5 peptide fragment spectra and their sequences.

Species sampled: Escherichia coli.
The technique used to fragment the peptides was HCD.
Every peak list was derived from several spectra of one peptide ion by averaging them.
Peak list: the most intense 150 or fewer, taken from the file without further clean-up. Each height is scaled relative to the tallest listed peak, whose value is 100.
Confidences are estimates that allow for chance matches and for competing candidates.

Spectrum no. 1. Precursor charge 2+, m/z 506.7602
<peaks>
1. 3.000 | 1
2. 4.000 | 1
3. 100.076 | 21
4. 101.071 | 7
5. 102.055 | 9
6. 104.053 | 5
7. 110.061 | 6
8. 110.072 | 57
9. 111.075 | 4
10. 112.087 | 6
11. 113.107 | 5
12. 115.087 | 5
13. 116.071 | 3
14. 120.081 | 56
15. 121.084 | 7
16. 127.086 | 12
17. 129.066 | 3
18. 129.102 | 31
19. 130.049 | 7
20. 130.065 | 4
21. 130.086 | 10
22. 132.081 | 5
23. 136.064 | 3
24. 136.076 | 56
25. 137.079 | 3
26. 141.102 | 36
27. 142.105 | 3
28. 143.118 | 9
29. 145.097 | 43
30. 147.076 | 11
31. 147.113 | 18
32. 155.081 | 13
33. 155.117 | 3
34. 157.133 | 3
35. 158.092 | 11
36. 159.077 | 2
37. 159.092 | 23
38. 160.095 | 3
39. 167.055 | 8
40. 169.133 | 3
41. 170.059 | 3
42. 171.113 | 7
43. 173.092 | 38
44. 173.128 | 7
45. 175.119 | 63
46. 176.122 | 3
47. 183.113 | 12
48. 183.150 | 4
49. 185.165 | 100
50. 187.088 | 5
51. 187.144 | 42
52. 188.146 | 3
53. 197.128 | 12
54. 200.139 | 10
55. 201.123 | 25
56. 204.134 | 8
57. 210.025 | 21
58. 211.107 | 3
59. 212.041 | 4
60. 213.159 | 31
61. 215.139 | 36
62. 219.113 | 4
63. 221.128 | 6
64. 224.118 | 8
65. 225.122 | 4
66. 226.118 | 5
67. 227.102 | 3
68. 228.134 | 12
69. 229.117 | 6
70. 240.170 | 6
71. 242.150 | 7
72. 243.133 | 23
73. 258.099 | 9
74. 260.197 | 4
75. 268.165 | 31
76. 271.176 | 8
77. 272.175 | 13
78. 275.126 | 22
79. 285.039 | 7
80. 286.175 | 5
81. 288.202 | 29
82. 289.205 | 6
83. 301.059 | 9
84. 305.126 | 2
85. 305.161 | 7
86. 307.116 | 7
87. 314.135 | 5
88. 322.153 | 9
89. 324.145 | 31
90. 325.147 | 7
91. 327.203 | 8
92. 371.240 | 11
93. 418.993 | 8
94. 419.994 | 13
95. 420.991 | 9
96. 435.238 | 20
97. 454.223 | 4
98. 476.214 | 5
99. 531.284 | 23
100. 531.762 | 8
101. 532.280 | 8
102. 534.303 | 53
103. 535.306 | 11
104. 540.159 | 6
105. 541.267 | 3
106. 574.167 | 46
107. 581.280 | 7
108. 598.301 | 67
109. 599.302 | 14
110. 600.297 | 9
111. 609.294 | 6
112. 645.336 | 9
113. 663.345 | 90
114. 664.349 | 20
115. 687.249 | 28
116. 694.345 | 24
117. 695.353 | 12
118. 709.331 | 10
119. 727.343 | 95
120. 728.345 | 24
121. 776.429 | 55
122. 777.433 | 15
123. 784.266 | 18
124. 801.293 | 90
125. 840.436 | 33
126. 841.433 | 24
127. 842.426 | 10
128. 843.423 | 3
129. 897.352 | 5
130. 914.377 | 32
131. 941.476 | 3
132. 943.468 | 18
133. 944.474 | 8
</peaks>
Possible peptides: {"ATIEYLM(+15.99)R": 0.99}
Fragment ions: y5 = 727.34; y5-CH4SO = 663.35; y4 = 598.30; y1 = 175.12; imm(Y) = 136.08; y6-CH4SO = 776.43; y4-CH4SO = 534.30; a2 = 145.10; b2 = 173.09; b3-H2O = 268.17; y5 isotope = 728.35; y5-CH4SO isotope = 664.35; y3 = 435.24; y6-CH4SO isotope = 777.43; y4 isotope = 599.30; b2-H2O = 155.08; y1-NH3 = 158.09; y4-CH4SO isotope = 535.31; y3-CH4SO = 371.24; y5-H2O = 709.33; imm(E) = 102.06; y4 2nd isotope = 600.30; y2 = 322.15; y4-NH3 = 581.28; imm(R-NH3) = 112.09; b3 = 286.18; imm(M) = 104.05; y1 isotope = 176.12; imm(Y) isotope = 137.08; y7 = 941.48; y2-NH3 = 305.13

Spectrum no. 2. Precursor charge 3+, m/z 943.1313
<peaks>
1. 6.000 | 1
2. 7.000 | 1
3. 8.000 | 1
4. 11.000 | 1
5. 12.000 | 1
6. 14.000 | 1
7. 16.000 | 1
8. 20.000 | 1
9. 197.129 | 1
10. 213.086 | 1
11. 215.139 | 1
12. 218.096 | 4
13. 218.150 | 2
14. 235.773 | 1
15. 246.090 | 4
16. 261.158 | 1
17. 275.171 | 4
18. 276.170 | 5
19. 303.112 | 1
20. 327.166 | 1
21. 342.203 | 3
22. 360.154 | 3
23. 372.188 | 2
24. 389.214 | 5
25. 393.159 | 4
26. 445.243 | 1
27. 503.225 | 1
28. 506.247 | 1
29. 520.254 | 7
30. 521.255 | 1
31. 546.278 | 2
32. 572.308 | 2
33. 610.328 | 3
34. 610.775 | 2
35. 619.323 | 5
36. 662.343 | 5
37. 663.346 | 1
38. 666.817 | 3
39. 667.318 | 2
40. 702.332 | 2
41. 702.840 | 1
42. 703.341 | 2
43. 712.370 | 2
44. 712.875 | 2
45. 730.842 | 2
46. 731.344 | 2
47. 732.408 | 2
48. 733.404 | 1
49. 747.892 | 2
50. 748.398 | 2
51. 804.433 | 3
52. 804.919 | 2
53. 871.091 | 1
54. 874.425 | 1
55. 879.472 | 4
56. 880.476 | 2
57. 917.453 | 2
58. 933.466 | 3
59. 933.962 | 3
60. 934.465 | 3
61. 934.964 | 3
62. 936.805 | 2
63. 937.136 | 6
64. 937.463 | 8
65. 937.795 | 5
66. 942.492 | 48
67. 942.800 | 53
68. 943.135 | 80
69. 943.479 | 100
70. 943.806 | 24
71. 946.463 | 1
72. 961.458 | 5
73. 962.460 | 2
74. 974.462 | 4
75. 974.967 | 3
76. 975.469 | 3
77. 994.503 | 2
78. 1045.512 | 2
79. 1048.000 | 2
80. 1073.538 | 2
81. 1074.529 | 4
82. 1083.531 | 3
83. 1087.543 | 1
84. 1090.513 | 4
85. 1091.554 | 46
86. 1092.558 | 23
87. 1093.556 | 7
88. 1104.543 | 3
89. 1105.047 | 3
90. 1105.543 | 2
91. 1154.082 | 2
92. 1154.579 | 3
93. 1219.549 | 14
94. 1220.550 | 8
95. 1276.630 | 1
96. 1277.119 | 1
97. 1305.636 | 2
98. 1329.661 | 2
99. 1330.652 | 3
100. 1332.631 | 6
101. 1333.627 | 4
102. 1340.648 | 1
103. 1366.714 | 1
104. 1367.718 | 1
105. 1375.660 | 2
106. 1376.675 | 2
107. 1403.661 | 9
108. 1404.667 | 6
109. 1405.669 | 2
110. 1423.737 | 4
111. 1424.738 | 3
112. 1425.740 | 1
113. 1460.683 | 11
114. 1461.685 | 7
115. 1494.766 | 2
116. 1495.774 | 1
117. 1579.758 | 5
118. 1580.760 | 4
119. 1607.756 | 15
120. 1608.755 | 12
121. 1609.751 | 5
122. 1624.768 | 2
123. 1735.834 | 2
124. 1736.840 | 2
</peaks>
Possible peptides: {"NMFIRPSDEELAGF(+0.98)KPDFIVMNGAK": 0.99}
Fragment ions: precursor^3 isotope = 943.48; precursor^3 = 943.14; y10 = 1091.55; precursor^3 2nd isotope = 943.81; y10 isotope = 1092.56; b10 = 1219.55; b13 = 1460.68; b12 = 1403.66; b10 isotope = 1220.55; precursor-H2O^3 isotope = 937.46; b13 isotope = 1461.69; y5 = 520.25; y10 2nd isotope = 1093.56; precursor-H2O^3 = 937.14; b11 = 1332.63; b12 isotope = 1404.67; y4 = 389.21; b8 = 961.46; b5 = 662.34; y6 = 619.32; precursor-H2O^3 2nd isotope = 937.80; b2 = 246.09; y10-NH3 = 1074.53; y8 = 879.47; a2 = 218.10; b11 isotope = 1333.63; y3 = 275.17; b3 = 393.16; a8 = 933.47; b11^2 = 666.82; y11^2 = 610.33; PDF internal = 360.15; y20^2 = 1083.53; a8 isotope = 934.47; y9 = 994.50; PDFIV internal = 572.31; b13^2 = 730.84; a12 = 1375.66; b12 2nd isotope = 1405.67; b11^2 isotope = 667.32; b8 isotope = 962.46; y2 = 218.15; y4-NH3 = 372.19; b16^2 = 917.45; b12^2 = 702.33; y8 isotope = 880.48; y10^2 = 546.28; b23^2 = 1305.64; b13^2 isotope = 731.34; y15^2 = 804.92; PDFIVM internal = 703.34; y10-H2O = 1073.54; y7 = 732.41; a12 isotope = 1376.68; b5 isotope = 663.35; y5 isotope = 521.26; PD internal = 213.09; b12^2 isotope = 702.84; MNG internal = 303.11; y5-NH3 = 503.23; b4 = 506.25; FI internal = 261.16; y7 isotope = 733.40

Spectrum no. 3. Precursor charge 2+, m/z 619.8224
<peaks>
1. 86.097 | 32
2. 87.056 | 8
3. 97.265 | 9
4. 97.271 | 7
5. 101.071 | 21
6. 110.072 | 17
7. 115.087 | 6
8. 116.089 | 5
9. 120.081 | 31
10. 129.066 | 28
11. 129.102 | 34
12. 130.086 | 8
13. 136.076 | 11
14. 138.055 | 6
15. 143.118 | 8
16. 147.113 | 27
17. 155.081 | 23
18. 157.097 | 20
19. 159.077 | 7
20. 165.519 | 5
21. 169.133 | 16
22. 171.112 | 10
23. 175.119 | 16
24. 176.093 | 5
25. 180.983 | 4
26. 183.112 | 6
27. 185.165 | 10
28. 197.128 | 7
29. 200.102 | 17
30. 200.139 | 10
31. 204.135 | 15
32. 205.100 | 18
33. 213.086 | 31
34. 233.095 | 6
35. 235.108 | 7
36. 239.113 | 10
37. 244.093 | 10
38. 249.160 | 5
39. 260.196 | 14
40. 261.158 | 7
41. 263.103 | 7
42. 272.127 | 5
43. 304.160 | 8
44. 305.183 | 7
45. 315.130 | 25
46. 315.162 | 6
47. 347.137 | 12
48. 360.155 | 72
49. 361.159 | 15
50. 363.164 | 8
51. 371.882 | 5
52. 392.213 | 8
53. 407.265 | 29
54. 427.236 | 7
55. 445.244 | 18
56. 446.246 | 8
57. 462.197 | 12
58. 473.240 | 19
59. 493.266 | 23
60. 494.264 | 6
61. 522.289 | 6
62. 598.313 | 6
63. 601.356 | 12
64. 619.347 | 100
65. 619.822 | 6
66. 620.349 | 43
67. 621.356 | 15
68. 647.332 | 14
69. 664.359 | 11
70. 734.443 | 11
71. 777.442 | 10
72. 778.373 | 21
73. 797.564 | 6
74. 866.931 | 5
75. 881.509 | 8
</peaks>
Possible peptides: {"AGADFIK(+43.01)TSTGK": 0.99}
Fragment ions: y1-H2O = 129.10; imm(L/I) = 86.10; imm(F) = 120.08; b2 = 129.07; y1 = 147.11; b4 = 315.13; y5 = 493.27; a2 = 101.07; b3 = 200.10; y2 = 204.14; y6-NH3 = 647.33; b5 = 462.20; y6 = 664.36; y7 = 777.44; GAD internal = 244.09; y1-NH3 = 130.09; y4 = 392.21; y3 = 305.18; precursor^2 = 619.82; y5 isotope = 494.26

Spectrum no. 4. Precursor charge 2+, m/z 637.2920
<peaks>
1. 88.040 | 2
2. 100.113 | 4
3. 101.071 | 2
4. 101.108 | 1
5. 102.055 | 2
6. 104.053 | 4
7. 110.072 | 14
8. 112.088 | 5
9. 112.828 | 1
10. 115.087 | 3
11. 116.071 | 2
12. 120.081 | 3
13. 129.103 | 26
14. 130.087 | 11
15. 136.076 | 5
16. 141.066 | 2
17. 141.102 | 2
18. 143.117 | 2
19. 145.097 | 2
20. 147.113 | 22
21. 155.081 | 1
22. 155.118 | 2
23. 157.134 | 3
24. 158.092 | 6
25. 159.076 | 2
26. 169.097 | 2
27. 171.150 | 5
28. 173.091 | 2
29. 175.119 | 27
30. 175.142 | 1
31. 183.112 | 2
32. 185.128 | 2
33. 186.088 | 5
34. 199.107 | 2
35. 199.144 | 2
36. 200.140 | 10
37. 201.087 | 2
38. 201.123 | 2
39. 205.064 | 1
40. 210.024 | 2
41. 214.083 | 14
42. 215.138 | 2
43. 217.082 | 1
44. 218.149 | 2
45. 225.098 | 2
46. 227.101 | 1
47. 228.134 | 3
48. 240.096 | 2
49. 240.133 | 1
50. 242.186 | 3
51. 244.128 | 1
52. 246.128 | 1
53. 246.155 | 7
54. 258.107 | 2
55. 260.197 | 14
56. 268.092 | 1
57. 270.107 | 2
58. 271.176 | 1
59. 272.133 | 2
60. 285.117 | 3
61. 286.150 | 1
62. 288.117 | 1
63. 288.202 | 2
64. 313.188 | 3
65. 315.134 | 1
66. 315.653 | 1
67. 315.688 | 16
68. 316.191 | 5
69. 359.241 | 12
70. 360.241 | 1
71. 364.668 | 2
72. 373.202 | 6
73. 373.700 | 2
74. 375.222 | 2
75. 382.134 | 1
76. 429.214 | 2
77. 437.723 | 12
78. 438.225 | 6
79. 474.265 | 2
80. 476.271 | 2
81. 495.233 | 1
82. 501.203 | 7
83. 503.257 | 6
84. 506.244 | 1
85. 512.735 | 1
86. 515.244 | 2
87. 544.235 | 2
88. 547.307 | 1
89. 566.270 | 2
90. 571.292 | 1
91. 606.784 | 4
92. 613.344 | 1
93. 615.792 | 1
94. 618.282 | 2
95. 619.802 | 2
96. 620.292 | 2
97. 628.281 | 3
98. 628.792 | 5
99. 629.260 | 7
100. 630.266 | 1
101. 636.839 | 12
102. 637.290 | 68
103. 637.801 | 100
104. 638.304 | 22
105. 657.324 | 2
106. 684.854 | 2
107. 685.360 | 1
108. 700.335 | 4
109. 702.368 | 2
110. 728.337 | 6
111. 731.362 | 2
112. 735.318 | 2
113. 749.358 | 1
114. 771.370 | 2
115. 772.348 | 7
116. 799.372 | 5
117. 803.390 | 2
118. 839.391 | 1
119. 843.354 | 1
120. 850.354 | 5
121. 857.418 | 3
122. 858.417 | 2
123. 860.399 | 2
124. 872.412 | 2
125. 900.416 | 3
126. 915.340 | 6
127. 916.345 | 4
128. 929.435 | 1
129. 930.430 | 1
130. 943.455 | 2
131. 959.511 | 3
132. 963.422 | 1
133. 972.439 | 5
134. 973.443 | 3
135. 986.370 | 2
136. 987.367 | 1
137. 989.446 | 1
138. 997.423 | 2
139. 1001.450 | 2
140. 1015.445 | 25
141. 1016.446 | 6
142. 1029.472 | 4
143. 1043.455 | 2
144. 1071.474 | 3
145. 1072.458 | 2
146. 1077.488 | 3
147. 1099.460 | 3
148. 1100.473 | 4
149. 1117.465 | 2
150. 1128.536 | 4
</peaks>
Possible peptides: {"(+27.99)-NAADEDRDALR": 0.99}
Fragment ions: precursor^2 isotope = 637.80; precursor^2 = 637.29; y1 = 175.12; precursor^2 2nd isotope = 638.30; y5^2 = 315.69; b2 = 214.08; y3 = 359.24; y7^2 = 437.72; b8 = 915.34; y1-NH3 = 158.09; y7^2 isotope = 438.23; y6^2 = 373.20; precursor-NH3^2 = 628.79; y5^2 isotope = 316.19; a2 = 186.09; y8-NH3 = 972.44; imm(R-NH3) = 112.09; b8 isotope = 916.35; b10 isotope = 1100.47; precursor-H2O^2 = 628.28; y8-NH3 isotope = 973.44; a10 = 1071.47; b10 = 1099.46; b3 = 285.12; y7-NH3 = 857.42; y2 = 288.20; b9 = 986.37; imm(E) = 102.06; imm(D) = 88.04; y7-NH3^2 = 429.21; y4 = 474.27; y6^2 isotope = 373.70; AAD internal = 258.11; y9-NH3 = 1043.46; y7-NH3 isotope = 858.42; y10^2 = 566.27; y3 isotope = 360.24; y8 = 989.45; y8^2 = 495.23; b9 isotope = 987.37; y2-NH3 = 271.18; b4-H2O = 382.13; y5-NH3 = 613.34; b3-NH3 = 268.09

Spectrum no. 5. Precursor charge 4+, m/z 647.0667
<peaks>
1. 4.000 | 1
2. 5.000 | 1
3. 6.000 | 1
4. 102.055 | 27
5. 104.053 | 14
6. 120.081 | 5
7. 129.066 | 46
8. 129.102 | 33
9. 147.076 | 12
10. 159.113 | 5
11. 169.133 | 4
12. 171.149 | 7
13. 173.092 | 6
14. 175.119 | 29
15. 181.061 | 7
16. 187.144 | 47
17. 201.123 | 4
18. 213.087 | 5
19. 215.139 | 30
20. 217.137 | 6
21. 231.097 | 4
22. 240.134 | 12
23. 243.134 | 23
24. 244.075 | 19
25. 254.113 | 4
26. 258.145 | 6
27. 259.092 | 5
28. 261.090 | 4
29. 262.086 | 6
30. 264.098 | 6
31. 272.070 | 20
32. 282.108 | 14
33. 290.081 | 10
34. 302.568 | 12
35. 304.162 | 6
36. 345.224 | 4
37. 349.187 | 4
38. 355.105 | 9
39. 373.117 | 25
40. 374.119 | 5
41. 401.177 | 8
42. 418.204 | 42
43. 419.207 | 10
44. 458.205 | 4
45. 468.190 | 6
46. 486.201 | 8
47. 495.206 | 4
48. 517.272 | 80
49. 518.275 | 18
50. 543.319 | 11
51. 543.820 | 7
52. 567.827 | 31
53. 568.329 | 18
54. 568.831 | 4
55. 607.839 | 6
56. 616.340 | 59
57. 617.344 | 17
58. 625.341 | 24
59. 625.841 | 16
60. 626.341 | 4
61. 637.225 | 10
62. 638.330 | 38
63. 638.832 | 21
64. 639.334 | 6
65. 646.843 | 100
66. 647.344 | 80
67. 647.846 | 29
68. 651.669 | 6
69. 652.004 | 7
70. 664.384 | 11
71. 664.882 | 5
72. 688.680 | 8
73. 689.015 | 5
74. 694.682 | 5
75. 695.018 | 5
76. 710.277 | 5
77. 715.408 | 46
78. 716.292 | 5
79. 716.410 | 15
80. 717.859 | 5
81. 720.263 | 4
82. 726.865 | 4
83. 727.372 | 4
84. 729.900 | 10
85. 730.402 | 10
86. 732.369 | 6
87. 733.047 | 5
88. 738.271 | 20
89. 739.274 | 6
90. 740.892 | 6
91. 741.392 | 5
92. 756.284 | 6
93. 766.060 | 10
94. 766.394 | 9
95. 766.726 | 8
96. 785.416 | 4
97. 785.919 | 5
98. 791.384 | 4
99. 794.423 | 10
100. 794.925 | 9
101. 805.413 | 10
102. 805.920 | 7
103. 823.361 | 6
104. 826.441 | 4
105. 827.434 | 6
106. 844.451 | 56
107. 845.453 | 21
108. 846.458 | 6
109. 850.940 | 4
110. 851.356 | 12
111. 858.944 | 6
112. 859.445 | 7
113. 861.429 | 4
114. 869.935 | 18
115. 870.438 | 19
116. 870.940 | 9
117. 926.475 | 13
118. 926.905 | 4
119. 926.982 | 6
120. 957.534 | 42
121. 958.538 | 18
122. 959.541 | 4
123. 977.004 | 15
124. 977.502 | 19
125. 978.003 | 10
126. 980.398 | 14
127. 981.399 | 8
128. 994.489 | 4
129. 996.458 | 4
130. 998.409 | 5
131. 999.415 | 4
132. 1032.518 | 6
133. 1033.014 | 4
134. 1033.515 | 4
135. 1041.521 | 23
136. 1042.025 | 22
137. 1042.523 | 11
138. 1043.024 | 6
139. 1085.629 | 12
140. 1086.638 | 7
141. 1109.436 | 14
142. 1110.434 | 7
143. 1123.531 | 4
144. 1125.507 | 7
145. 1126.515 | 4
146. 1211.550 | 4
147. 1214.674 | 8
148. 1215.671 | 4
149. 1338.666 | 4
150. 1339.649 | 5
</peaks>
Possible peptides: {"EC(+57.02)TLETLEEMLEKLEVVVNER with a sodium ion in place of a proton (+21.982 Da) (unlocalised)": 0.99}
Fragment ions: y4 = 517.27; y5 = 616.34; y7 = 844.45; TL-CO internal = 187.14; y6 = 715.41; y3 = 418.20; y8 = 957.53; TL internal = 215.14; y1 = 175.12; a1 = 102.06; b3-H2O = 373.12; LE internal = 243.13; y17^2 = 1041.52; y17^2 isotope = 1042.03; y7 isotope = 845.45; b2-H2O = 272.07; y14^2 isotope = 870.44; y16^2 isotope = 977.50; y4 isotope = 518.28; y8 isotope = 958.54; y14^2 = 869.94; y5 isotope = 617.34; y6 isotope = 716.41; y16^2 = 977.00; b9-H2O = 1109.44; imm(M) = 104.05; y15^2 = 926.48; EK-H2O internal = 240.13; y9 = 1085.63; y9^2 = 543.32; y17^2 2nd isotope = 1042.52; y11^2 = 664.38; y12^2 isotope = 730.40; b2 = 290.08; y16^2 2nd isotope = 978.00; y19^3 = 766.06; y13^2 = 805.41; y3 isotope = 419.21; y12^2 = 729.90; y19^3 isotope = 766.39; y14^2 2nd isotope = 870.94; y3-NH3 = 401.18; y19^3 2nd isotope = 766.73; y10 = 1214.67; b4-H2O = 486.20; y13^2 isotope = 805.92; b9-H2O isotope = 1110.43; y9 isotope = 1086.64; y16^3 isotope = 652.00; y9^2 isotope = 543.82; y15^2 isotope = 926.98; y7 2nd isotope = 846.46; y2 = 304.16; y10^2 = 607.84; EK internal = 258.15; a2 = 262.09; y17^2 3rd isotope = 1043.02; y17-H2O^2 = 1032.52; y16^3 = 651.67; b6-H2O = 716.29; y11^2 isotope = 664.88; y17^3 isotope = 695.02; y17^3 = 694.68; ET-H2O internal = 213.09; b3-H2O isotope = 374.12; y17-H2O^2 isotope = 1033.01; TLEE(+21.98) internal = 495.21; y14-NH3^2 = 861.43; y7-H2O = 826.44; y10 isotope = 1215.67; ET internal = 231.10; y8 2nd isotope = 959.54; y17-H2O^2 2nd isotope = 1033.52